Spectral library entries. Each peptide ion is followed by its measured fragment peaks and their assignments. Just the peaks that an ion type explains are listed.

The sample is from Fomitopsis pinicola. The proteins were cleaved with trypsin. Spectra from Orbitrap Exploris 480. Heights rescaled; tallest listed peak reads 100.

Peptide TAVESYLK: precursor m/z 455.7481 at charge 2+
129.102 27 y1-H2O
130.086 8 y1-NH3
136.076 21 imm Y
145.097 100 a2
147.113 15 y1
173.092 57 b2
244.166 8 a3
260.197 16 y2
272.160 7 b3
298.142 6 internal VES-H2O
316.150 7 internal VES
380.145 6 internal ESY
423.261 10 y3
510.296 20 y4
621.323 8 y5-H2O
639.336 24 y5
738.402 40 y6
809.444 13 y7
Est. probability: 99%

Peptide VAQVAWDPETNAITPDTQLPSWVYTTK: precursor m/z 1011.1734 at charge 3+
159.092 5 imm W
171.113 14 b2
185.092 5 internal PS
200.104 5 internal AQ
213.086 16 internal DP
227.102 5 internal PE
228.135 5 internal QV
230.113 6 internal TQ
296.122 4 internal TPD-H2O
299.172 48 b3
314.136 11 internal TPD
328.149 5 internal PET
349.208 10 y3
370.209 9 internal AQVA
398.241 11 b4
441.285 7 a5
452.250 5 b5-NH3
469.276 16 b5
512.272 20 y4
555.278 15 internal PDTQL
611.339 6 y5
626.312 11 internal PETNAI
633.300 6 internal PSWVY
638.324 7 b6-NH3
655.350 14 b6
768.396 11 y13^2
770.380 14 b7
797.431 4 y6
884.443 5 y7
963.484 4 y8-H2O
981.504 100 y8
1094.584 21 y9
1097.526 4 b10
1222.637 5 y10
1282.610 16 b12
1323.702 8 y11
1518.759 4 y13-NH3
1535.781 38 y13
1636.829 14 y14
Est. probability: 99%